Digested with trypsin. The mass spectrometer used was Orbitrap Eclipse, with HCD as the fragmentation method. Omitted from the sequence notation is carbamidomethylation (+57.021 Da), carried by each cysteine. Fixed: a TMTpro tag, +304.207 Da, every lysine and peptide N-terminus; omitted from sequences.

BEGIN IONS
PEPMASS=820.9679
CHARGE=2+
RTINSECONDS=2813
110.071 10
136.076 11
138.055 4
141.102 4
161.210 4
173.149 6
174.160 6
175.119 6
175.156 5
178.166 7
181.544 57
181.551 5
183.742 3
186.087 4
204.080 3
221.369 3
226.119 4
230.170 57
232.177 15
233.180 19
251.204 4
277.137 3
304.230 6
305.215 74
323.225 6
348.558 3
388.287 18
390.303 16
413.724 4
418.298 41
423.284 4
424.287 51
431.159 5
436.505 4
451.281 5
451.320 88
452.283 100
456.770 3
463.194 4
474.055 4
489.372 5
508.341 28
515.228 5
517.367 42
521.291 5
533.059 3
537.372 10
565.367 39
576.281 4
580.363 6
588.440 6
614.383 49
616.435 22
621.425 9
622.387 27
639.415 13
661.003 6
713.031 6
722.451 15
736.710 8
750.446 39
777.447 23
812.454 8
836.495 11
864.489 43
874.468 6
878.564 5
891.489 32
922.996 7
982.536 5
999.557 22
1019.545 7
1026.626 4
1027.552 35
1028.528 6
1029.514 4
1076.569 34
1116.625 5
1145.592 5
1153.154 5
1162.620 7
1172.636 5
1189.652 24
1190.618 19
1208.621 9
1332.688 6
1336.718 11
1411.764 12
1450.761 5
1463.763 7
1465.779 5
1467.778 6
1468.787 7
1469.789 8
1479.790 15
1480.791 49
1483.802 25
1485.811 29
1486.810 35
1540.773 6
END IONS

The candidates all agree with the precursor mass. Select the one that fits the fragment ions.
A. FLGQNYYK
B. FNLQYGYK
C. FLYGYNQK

The answer is FLGQNYYK, option A. The number of matched b and y ions is 14 for A, 6 for B and 6 for C.

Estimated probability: 0.99
Peak labels:
imm Y 136.076
int(GQ) 186.087
whole tag 305.215
a1 424.287
y1 451.320
b1 452.283
int(GQNY) 463.194
a2 537.372
b2 565.367
y2 614.383
b3 622.387
a4 722.451
b4 750.446
y3 777.447
precursor-NH3++ 812.454
a5 836.495
b5 864.489
y4-NH3 874.468
y4 891.489
a6 999.557
y5 1019.545
b6 1027.552
y6 1076.569
a7 1162.620
y7-NH3 1172.636
y7 1189.652
b7 1190.618